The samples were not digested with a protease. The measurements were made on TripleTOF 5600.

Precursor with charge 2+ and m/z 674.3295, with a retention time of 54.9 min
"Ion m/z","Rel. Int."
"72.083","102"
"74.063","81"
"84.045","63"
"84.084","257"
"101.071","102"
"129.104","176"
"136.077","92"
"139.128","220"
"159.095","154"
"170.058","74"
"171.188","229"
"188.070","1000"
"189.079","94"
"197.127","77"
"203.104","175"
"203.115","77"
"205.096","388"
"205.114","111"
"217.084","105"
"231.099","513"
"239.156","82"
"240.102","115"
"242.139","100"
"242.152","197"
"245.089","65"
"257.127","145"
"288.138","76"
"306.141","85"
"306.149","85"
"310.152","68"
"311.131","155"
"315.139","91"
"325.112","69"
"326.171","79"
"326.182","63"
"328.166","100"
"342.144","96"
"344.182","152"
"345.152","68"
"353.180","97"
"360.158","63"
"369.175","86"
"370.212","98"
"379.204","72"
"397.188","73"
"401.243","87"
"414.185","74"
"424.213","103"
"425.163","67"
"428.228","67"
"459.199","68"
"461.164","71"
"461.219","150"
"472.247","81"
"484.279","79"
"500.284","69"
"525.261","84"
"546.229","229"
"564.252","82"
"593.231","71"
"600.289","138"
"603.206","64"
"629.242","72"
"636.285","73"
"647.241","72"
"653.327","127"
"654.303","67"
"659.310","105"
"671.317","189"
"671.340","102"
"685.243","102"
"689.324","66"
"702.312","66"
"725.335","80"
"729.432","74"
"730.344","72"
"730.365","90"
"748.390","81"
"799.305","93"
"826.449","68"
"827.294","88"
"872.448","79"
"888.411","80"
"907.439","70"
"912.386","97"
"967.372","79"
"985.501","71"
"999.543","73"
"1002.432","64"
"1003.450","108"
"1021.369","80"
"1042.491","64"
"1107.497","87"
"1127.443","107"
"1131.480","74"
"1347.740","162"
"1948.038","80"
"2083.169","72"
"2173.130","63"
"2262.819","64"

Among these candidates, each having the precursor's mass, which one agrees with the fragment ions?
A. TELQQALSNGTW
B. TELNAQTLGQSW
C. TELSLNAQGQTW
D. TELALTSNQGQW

It's A: TELQQALSNGTW. b and y ions that find a matching peak: 9 for A, 3 for B, 4 for C and 3 for D.

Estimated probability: 0.99
Peak annotations:
| m/z | ion |
|---|---|
| 231.099 | b2 |
| 205.096 | y1 |
| 546.229 | y5-H2O |
| 203.104 | a2 |
| 159.095 | immonium W |
| 344.182 | b3 |
| 600.289 | b5 |
| 653.327 | b6-H2O |
| 659.310 | y6-H2O |
| 101.071 | immonium Q |
| 671.340 | b6 |
| 328.166 | int(QQA) |
| 370.212 | int(LQQ) |
| 306.141 | y2 |
| 564.252 | y5 |
| 472.247 | b4 |
| 326.171 | b3-H2O |
| 288.138 | y2-H2O |
| 730.344 | y7-H2O |
| 985.501 | b9 |
| 459.199 | y4-H2O |
| 345.152 | y3-H2O |
| 654.303 | b6-NH3 |
| 84.045 | immonium E-H2O |